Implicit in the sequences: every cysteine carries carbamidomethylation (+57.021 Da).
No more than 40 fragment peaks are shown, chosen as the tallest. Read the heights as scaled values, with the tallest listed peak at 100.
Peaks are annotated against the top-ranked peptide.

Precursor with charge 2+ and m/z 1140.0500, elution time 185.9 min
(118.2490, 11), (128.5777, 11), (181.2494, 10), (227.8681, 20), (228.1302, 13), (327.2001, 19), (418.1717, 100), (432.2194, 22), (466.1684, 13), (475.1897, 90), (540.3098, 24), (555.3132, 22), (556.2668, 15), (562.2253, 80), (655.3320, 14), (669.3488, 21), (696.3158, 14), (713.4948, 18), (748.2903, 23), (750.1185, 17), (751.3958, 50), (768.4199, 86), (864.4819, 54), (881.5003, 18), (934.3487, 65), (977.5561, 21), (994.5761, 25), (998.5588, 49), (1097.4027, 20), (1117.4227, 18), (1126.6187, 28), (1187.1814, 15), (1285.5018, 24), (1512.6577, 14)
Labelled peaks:
418.1717: y4
475.1897: y5 +G
562.2253: y6 +S
748.2903: y8 +GE
934.3487: y10 +GE
1097.4027: y11 +Y
1285.5018: y13 +ST
555.3132: b5
669.3488: b6 +N
768.4199: b7 +V
881.5003: b8 +I
994.5761: b9 +I
751.3958: b7-17
864.4819: b8-17
977.5561: b9-17
327.2001: int(NVI)
Peptide call: IVENVNVIISTYGEGESGPMGN
Probability: 99%
Alternative assignments: nothing close
PTMs: none | Chemical formula: C97H155N25O36S | Calculated monoisotopic mass: 2278.0787 Da | Error: +2.9 ppm | Backbone bonds with an ion: 11 of 21 | Order not fixed by the main ion series: I1-V5, S10-T11, G13-E14, G15-E16, P19-N22

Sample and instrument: Derived from Homo sapiens. Peptide fragmentation: HCD.